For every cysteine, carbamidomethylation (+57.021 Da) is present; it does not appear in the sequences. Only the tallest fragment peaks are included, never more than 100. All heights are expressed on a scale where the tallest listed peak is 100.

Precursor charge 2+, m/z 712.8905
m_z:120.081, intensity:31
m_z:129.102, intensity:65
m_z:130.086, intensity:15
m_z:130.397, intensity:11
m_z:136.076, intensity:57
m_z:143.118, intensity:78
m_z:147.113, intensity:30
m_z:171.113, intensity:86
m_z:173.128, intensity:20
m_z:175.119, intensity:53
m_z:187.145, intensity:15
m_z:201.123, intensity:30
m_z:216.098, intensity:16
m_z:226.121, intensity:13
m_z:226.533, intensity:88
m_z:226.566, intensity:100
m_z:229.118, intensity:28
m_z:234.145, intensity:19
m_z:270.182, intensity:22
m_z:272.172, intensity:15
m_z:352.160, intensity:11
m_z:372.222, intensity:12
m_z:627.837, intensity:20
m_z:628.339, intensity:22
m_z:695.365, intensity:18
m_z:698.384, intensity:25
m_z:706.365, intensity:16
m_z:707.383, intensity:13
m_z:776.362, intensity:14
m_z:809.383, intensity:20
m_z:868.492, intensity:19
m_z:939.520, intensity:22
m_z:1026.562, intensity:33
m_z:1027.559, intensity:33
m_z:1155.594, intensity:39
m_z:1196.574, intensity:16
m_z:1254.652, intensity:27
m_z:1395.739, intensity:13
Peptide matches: {"AVVESAGIHDVLSK": "very strong, 99%"}
Modifications: none
Bond coverage: 8 of 13
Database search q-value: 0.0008
Neutral mass: 1423.766 Da
Stretches of unproven order: A1-V2, G7-I8, H9-L12
Fragment matches: 129.102 (y1-H2O); 130.086 (y1-NH3); 143.118 (a2); 147.113 (y1); 171.113 (b2); 216.098 (SAG internal); 234.145 (y2); 270.182 (b3); 352.160 (HDV internal); 627.837 (y12 2+); 628.339 (y12 2+ M+1); 698.384 (y6); 868.492 (y8); 939.520 (y9); 1026.562 (y10); 1027.559 (y10 M+1); 1155.594 (y11)

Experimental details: Sample details: material: tomb wall material. Enzyme: trypsin. MS instrument: Orbitrap Exploris 480.